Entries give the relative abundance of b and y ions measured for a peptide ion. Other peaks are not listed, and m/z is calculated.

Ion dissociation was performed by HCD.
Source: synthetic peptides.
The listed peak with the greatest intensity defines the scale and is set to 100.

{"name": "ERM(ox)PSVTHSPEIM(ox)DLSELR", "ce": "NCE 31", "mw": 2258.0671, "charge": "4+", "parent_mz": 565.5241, "msms": [[175.119, 14, "y1"], [288.203, 23, "y2"], [417.246, 13, "y3"], [423.196, 1, "b11 3+"], [440.216, 6, "y7 2+"], [477.727, 6, "b8 2+"], [504.278, 100, "y4"], [521.243, 16, "b9 2+"], [548.275, 2, "y14 3+"], [561.279, 2, "y9 2+"], [569.769, 2, "b10 2+"], [609.805, 1, "y10 2+"], [617.362, 17, "y5"], [634.290, 73, "b11 2+"], [653.321, 2, "y11 2+"], [690.832, 45, "b12 2+"], [716.340, 6, "b6"], [732.389, 40, "y6"], [764.350, 10, "b13 2+"], [817.387, 6, "b7"], [821.864, 25, "b14 2+"], [879.424, 6, "y7"], [954.446, 6, "b8"], [1041.478, 7, "b9"]]}

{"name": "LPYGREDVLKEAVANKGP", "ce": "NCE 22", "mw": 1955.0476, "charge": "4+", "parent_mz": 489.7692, "msms": [[116.071, 2, "y1"], [173.092, 7, "y2"], [211.144, 7, "b2"], [457.914, 2, "b12 3+"], [486.267, 11, "y5"], [490.937, 4, "b13 3+"], [528.290, 7, "y15 3+"], [582.644, 49, "y16 3+"], [585.336, 2, "y6"], [586.327, 2, "b10 2+"], [614.995, 100, "y17 3+"]]}

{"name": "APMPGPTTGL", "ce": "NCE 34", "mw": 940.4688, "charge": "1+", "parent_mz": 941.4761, "msms": [[169.097, 5, "b2"], [290.171, 5, "y3"], [300.138, 2, "b3"], [391.219, 2, "y4"], [397.190, 2, "b4"], [488.271, 25, "y5"], [545.293, 9, "y6"], [642.346, 100, "y7"], [652.312, 1, "b7"], [753.360, 1, "b8"], [773.386, 8, "y8"], [870.439, 3, "y9"]]}

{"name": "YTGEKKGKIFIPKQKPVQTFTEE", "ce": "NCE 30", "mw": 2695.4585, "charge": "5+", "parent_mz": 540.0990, "msms": [[148.060, 100, "y1"], [265.118, 13, "b2"], [277.103, 2, "y2"], [422.580, 2, "b11 3+"], [446.748, 3, "b8 2+"], [451.182, 1, "b4"], [497.629, 1, "b13 3+"], [503.290, 6, "b9 2+"], [540.315, 5, "b14 3+"], [576.824, 12, "b10 2+"], [583.014, 4, "b15 3+"], [615.365, 1, "b16 3+"], [633.366, 40, "b11 2+"], [648.387, 3, "b17 3+"], [681.893, 2, "b12 2+"], [691.074, 5, "b18 3+"], [724.756, 12, "b19 3+"], [745.940, 2, "b13 2+"], [773.779, 6, "b20 3+"], [807.462, 4, "b21 3+"], [874.017, 1, "b15 2+"], [1005.573, 2, "b9"], [1265.725, 3, "b11"]]}

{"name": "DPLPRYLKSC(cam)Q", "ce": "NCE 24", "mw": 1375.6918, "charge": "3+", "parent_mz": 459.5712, "msms": [[147.076, 3, "y1"], [213.087, 10, "b2"], [326.171, 6, "b3"], [522.234, 1, "y4"], [526.271, 100, "y8 2+"], [582.813, 44, "y9 2+"], [631.340, 8, "y10 2+"]]}

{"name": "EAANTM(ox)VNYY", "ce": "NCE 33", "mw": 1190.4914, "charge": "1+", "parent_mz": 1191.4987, "msms": [[201.087, 21, "b2"], [272.124, 19, "b3"], [345.145, 29, "y2"], [386.167, 50, "b4"], [459.187, 17, "y3"], [487.215, 90, "b5"], [634.250, 100, "b6"], [733.319, 48, "b7"], [847.361, 24, "b8"], [1010.425, 24, "b9"]]}

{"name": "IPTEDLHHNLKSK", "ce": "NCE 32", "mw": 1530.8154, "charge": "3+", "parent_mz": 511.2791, "msms": [[147.113, 12, "y1"], [211.144, 7, "b2"], [234.145, 27, "y2"], [362.240, 7, "y3"], [363.716, 19, "y6 2+"], [432.246, 6, "y7 2+"], [475.324, 5, "y4"], [488.788, 25, "y8 2+"], [529.257, 7, "b9 2+"], [546.301, 11, "y9 2+"], [556.261, 9, "b5"], [589.367, 17, "y5"], [610.823, 25, "y10 2+"], [661.347, 100, "y11 2+"], [709.873, 99, "y12 2+"], [726.426, 30, "y6"], [806.404, 2, "b7"], [863.485, 11, "y7"], [976.569, 6, "y8"], [1057.506, 6, "b9"], [1091.596, 5, "y9"], [1220.638, 2, "y10"]]}

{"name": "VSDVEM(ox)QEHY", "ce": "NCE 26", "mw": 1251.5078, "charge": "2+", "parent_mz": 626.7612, "msms": [[182.081, 3, "y1"], [187.108, 95, "b2"], [302.135, 100, "b3"], [319.140, 26, "y2"], [401.203, 23, "b4"], [426.663, 10, "y6 2+"], [448.183, 13, "y3"], [476.197, 19, "y7 2+"], [530.246, 9, "b5"], [533.711, 20, "y8 2+"], [536.224, 8, "b9 2+"], [576.241, 19, "y4"], [577.227, 45, "y9 2+"], [677.281, 3, "b6"], [723.277, 40, "y5"], [805.340, 1, "b7"], [852.319, 86, "y6"], [934.382, 2, "b8"], [951.388, 30, "y7"], [1066.415, 62, "y8"], [1071.441, 2, "b9"], [1153.447, 52, "y9"]]}

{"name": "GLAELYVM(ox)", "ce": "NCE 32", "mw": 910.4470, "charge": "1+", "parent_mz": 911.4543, "msms": [[166.053, 100, "y1"], [171.113, 23, "b2"], [242.150, 47, "b3"], [265.122, 96, "y2"], [371.193, 77, "b4"], [428.185, 37, "y3"], [484.277, 33, "b5"], [541.269, 9, "y4"], [647.340, 16, "b6"], [746.408, 3, "b7"]]}

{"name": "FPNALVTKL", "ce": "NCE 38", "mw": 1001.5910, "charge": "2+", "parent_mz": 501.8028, "msms": [[132.102, 33, "y1"], [245.128, 36, "b2"], [260.197, 100, "y2"], [359.171, 23, "b3"], [361.245, 80, "y3"], [428.269, 43, "y8 2+"], [430.208, 41, "b4"], [460.313, 57, "y4"], [543.293, 26, "b5"], [573.397, 27, "y5"], [642.361, 9, "b6"], [644.434, 28, "y6"], [758.477, 52, "y7"], [855.530, 21, "y8"]]}

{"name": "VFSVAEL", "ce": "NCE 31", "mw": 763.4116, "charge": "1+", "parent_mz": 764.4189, "msms": [[247.144, 60, "b2"], [261.145, 7, "y2"], [332.182, 10, "y3"], [334.176, 100, "b3"], [433.245, 9, "b4"], [504.282, 9, "b5"]]}

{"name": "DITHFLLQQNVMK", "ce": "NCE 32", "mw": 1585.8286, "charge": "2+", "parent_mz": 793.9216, "msms": [[147.113, 46, "y1"], [229.118, 28, "b2"], [278.153, 69, "y2"], [330.166, 7, "b3"], [377.222, 15, "y3"], [420.734, 4, "b7 2+"], [467.225, 68, "b4"], [484.764, 18, "b8 2+"], [491.265, 27, "y4"], [548.793, 16, "b9 2+"], [605.814, 16, "b10 2+"], [614.293, 81, "b5"], [619.323, 28, "y5"], [629.342, 68, "y10 2+"], [655.349, 11, "b11 2+"], [679.866, 35, "y11 2+"], [727.377, 75, "b6"], [736.408, 6, "y12 2+"], [747.382, 34, "y6"], [840.461, 58, "b7"], [860.466, 74, "y7"], [968.520, 37, "b8"], [973.550, 95, "y8"], [1096.579, 18, "b9"], [1120.618, 100, "y9"], [1210.621, 31, "b10"], [1257.677, 25, "y10"], [1309.690, 21, "b11"], [1358.725, 11, "y11"], [1440.730, 4, "b12"]]}

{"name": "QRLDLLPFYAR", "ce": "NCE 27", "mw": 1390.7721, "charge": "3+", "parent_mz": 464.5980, "msms": [[175.119, 3, "y1"], [246.156, 2, "y2"], [257.143, 3, "b4 2+"], [313.685, 3, "b5 2+"], [327.174, 52, "y5 2+"], [370.227, 1, "b6 2+"], [409.219, 16, "y3"], [513.278, 29, "b4"], [556.288, 22, "y4"], [609.338, 2, "b10 2+"], [626.362, 83, "b5"], [653.341, 100, "y5"], [739.446, 32, "b6"]]}